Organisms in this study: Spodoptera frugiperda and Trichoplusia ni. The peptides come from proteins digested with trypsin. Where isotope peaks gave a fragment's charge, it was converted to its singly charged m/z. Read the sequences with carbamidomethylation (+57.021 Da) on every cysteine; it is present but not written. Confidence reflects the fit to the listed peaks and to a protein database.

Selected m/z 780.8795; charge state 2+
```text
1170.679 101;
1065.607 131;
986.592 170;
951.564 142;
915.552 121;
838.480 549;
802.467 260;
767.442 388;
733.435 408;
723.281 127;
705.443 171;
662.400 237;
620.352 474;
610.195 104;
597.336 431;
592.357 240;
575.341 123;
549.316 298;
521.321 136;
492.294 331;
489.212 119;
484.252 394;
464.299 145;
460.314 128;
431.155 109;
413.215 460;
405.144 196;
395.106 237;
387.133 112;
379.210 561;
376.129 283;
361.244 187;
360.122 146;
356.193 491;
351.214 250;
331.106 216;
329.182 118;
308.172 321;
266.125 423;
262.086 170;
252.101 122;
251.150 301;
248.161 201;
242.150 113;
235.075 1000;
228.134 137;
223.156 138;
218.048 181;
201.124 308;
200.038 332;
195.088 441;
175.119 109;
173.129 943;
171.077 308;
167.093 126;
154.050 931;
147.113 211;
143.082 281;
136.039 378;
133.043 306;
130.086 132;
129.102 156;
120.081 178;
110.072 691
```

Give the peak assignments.
356.193 is y3+ +HIS, 413.215 is y4+ +G, 484.252 is y5+ +A, 597.336 is y6+ +L, 767.442 is y8+ +GI, 838.480 is y9+ +A, 951.564 is y10+ +I, 1065.607 is y11+ +N, 235.075 is b2+ +SM(ox), 395.106 is b3+ +C, 610.195 is b5+ +TN, 723.281 is b6+ +I, 201.124 is y2-H2O+, 171.077 is b2-CH4SO+, 331.106 is b3-CH4SO+, 242.150 is int IAG, 266.125 is int AGH, 308.172 is int GHI, 329.182 is int TNI, 376.129 is int CTN, 379.210 is int LAGH, 489.212 is int CTNI, 110.072 is H immonium, 133.043 is C(cam) immonium

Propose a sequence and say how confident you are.
SM(ox)CTNIAGILAGHIS - 0.99

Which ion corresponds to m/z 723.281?
m/z 723.281, ion b6+, the first 6 residues (SMCTNI), charge 1+.

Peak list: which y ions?
y3, y4, y5, y6, y8, y9, y10 and y11.

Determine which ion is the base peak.
m/z 235.075 is identified as b2+, representing the first 2 residues (SM), charge 1+.